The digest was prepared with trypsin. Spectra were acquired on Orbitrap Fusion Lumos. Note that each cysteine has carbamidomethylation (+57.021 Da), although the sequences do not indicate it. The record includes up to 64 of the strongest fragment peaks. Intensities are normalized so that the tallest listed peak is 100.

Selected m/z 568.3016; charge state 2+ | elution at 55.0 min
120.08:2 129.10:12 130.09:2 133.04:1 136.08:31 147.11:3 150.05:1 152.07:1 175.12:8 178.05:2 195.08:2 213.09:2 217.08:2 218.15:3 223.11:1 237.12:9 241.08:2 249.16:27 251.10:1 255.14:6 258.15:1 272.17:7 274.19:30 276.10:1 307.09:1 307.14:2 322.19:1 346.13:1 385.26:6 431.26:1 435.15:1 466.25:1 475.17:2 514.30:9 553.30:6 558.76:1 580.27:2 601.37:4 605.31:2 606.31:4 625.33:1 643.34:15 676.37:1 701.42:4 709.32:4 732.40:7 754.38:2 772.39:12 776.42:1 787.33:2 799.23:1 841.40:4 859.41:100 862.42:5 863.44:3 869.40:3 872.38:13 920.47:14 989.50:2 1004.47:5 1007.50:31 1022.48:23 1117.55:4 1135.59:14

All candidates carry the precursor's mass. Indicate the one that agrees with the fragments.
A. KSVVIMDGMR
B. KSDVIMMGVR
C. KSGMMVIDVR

C
Matched b and y fragment ions: 3 for A, 5 for B and 8 for C.

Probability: 0.99
Marked peaks: y1 (175.12) | b3-H2O (255.14) | y2 (274.19) | int(SGM) (276.10) | y5 (601.37) | y6 (732.40) | b8 (862.42) | y7 (863.44) | y8 (920.47) | y9-H2O (989.50) | y9 (1007.50) | precursor (1135.59)
Probable second peptide in the scan: LYSEEELPR (2+, m/z 568.29): y2 (272.17) | y3 (385.26) | y4 (514.30) | y5 (643.34) | y6 (772.39) | y7 (859.41) | y8 (1022.48)